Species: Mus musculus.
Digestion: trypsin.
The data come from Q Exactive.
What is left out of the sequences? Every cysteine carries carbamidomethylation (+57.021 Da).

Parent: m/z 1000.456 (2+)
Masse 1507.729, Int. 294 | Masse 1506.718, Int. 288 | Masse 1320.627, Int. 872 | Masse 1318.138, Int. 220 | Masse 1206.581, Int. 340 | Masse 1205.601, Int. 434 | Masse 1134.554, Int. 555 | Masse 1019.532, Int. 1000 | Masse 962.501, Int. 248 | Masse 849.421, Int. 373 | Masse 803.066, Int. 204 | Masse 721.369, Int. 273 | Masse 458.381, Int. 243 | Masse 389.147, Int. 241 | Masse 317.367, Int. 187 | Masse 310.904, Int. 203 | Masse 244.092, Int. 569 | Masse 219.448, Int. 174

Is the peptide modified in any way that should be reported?
The answer is yes: deamidation on N9.

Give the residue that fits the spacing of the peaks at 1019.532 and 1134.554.
Between the peaks lies a gap of 115.022, matching asparagine (N) with deamidation, for which the residue mass is 115.027.

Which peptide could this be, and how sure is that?
ENYSSVDAN[+0.9840]GIQSQMLSR, probability 99%

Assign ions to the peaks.
1019.532 → y9
1320.627 → y12
244.092 → b2
1134.554 → y10
1205.601 → y11
849.421 → y7
1507.729 → y14 iso1
1506.718 → y14
721.369 → y6
962.501 → y8
389.147 → b3-H2O

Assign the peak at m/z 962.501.
m/z 962.501 is assigned as y8, that is, the last 8 residues (IQSQMLSR), charge 1+.